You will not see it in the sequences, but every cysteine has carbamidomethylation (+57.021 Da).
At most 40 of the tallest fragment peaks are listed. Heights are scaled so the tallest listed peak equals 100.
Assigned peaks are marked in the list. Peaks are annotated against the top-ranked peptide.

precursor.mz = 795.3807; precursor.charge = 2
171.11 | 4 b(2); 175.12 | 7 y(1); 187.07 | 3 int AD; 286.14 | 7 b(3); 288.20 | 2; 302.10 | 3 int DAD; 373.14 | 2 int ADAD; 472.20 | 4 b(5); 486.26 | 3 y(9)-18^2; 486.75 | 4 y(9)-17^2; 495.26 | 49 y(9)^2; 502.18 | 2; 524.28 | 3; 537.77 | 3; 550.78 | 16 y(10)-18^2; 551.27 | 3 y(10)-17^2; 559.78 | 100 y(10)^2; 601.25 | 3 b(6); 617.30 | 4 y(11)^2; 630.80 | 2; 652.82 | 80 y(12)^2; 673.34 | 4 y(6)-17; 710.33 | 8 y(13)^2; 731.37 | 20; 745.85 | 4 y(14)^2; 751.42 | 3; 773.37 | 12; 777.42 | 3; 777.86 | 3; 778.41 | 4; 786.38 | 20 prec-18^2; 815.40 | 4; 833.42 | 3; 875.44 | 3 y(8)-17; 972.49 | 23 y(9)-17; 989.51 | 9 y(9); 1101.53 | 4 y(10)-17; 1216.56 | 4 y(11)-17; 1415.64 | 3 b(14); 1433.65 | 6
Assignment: VADADEPTTSTGNRR (99%)
PTMs: none
Formula: C62H104N22O27
Intensity explained: 84%
Backbone bonds with an ion: 7 of 14
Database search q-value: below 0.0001
Protein match: non-specific serine/threonine protein kinase (ROP24, S8F7P3)
Protein's organism: Toxoplasma gondii
Neutral mass: 1588.747 Da
Stretches of unproven order: P7-R14

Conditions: Derived from Toxoplasma gondii ME49. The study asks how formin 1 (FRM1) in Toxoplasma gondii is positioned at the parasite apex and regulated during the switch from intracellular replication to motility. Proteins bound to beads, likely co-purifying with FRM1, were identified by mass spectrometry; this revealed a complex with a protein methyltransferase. Experimental condition: strain: ME49; extract: in-gel tryptic digest. Enzyme used for proteolysis: trypsin. The instrument used was Orbitrap Eclipse.